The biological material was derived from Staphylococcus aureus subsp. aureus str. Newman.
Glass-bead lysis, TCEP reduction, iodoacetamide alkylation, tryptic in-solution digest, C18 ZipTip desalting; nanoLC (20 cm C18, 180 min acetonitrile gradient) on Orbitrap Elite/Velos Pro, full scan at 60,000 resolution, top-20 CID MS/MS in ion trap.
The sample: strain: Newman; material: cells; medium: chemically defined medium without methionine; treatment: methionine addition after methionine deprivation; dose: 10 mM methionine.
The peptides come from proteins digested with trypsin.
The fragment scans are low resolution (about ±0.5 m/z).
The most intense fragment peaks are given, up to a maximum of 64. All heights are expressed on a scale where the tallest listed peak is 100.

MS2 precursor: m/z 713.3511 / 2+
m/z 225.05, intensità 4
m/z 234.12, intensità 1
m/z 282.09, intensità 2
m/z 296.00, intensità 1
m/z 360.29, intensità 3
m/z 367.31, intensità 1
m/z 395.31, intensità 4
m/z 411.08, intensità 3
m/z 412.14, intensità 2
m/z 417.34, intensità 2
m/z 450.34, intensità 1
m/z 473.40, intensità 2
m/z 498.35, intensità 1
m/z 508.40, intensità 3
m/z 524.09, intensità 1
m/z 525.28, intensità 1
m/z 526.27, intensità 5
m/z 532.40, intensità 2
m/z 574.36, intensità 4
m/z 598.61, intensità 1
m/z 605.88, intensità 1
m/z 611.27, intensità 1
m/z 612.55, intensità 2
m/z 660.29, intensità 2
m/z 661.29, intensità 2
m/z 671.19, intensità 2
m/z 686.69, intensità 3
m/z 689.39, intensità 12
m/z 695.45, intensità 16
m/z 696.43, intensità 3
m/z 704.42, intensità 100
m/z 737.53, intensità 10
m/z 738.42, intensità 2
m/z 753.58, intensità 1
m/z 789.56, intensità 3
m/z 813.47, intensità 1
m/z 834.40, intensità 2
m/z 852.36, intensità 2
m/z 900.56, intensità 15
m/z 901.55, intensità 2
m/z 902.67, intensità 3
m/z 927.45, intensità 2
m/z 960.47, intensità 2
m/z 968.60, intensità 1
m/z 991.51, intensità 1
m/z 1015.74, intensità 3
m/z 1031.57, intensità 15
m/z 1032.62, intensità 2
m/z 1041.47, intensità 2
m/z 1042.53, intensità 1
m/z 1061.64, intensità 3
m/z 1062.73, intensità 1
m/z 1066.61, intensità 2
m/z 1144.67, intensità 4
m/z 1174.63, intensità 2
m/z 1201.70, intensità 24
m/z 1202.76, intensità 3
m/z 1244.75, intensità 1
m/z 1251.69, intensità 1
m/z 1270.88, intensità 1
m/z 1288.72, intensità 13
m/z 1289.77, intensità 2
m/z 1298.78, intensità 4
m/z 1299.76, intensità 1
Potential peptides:
* HSGLMYYTIGQR, probability 99%
Monoisotopic mass: 1424.6871 Da | Precursor error: +0.4 ppm | Share of listed intensity explained: 72% | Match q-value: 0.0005 | Source protein: tRNA-specific 2-thiouridylase MnmA (mnmA, A6QHG3) | Organism: Staphylococcus aureus | Precursor neutral mass: 1424.688 Da | Order taken from the database: G10-Q11
Fragment ions:
| m/z | ion |
|---|---|
| 225.05 | b2 |
| 360.29 | y3 |
| 395.31 | b4 |
| 473.40 | y4 |
| 508.40 | b5-H2O |
| 526.27 | b5 |
| 574.36 | y5 |
| 689.39 | b6 |
| 704.42 | prec-H2O 2+ |
| 737.53 | y6 |
| 738.42 | y6 isotope |
| 852.36 | b7 |
| 900.56 | y7 |
| 901.55 | y7 isotope |
| 1031.57 | y8 |
| 1032.62 | y8 isotope |
| 1066.61 | b9 |
| 1144.67 | y9 |
| 1201.70 | y10 |
| 1202.76 | y10 isotope |
| 1251.69 | b11 |
| 1288.72 | y11 |
| 1289.77 | y11 isotope |